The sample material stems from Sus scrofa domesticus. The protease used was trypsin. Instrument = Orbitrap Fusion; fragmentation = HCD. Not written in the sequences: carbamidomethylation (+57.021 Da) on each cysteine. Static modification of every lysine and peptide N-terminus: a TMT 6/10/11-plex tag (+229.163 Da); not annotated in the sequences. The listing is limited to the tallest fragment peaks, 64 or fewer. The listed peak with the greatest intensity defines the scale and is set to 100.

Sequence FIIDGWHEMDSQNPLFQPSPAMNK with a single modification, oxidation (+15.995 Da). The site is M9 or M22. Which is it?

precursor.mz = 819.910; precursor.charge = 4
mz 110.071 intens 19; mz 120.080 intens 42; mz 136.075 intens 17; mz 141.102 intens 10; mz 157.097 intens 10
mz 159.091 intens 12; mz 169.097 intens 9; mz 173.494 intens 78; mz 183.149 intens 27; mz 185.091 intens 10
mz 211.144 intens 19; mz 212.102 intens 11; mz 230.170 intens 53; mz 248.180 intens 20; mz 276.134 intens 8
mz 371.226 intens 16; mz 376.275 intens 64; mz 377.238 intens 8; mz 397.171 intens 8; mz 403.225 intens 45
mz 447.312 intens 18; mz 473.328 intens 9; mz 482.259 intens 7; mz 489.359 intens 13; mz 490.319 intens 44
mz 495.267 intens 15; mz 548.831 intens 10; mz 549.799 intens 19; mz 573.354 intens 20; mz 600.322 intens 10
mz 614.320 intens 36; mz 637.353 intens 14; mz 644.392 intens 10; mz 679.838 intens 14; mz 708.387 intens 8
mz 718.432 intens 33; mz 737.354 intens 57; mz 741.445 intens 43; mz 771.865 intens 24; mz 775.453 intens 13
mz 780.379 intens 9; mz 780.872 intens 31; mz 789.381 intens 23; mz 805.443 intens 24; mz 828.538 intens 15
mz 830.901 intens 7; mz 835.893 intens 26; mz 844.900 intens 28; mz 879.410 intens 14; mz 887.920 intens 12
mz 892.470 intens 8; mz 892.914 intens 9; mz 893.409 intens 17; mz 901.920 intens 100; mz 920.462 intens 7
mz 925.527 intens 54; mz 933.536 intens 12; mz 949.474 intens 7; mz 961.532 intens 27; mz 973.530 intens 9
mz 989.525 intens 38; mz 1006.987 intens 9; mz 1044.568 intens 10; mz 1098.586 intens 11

M22 bears the modification, and the peptide is FIIDGWHEMDSQNPLFQPSPAM[+15.9949]NK. y5²⁺ at 403.225, b10²⁺ at 737.354 and b13²⁺ at 901.920 can be explained by M22 but not by M9.

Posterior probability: 99%
Ions assigned:
- y1, 376.275
- y3, 637.353
- y4, 708.387
- y5, 805.443
- y5²⁺, 403.225
- y6, 892.470
- y7, 989.525
- y7²⁺, 495.267
- b1, 377.238
- b2, 490.319
- b4, 718.432
- b5, 775.453
- b6, 961.532
- b7, 1098.586
- b7²⁺, 549.799
- b8²⁺, 614.320
- b9²⁺, 679.838
- b10²⁺, 737.354
- b11²⁺, 780.872
- b12²⁺, 844.900
- b13²⁺, 901.920
- b15²⁺, 1006.987
- y3-CH4SO, 573.354
- y4-CH4SO, 644.392
- y5-CH4SO, 741.445
- y5-CH4SO²⁺, 371.226
- y7-CH4SO, 925.527
- b11-H2O²⁺, 771.865
- b12-H2O²⁺, 835.893
- b13-H2O²⁺, 892.914
- b13-NH3²⁺, 893.409
- a6, 933.536
- int(PA-CO), 141.102
- int(PS-CO), 157.097
- int(PA), 169.097
- int(PL-CO), 183.149
- int(PS), 185.091
- int(PL), 211.144
- int(NP), 212.102
- int(FQ), 276.134
- imm(H), 110.071
- imm(F), 120.080
- imm(W), 159.091
- intact tag, 230.170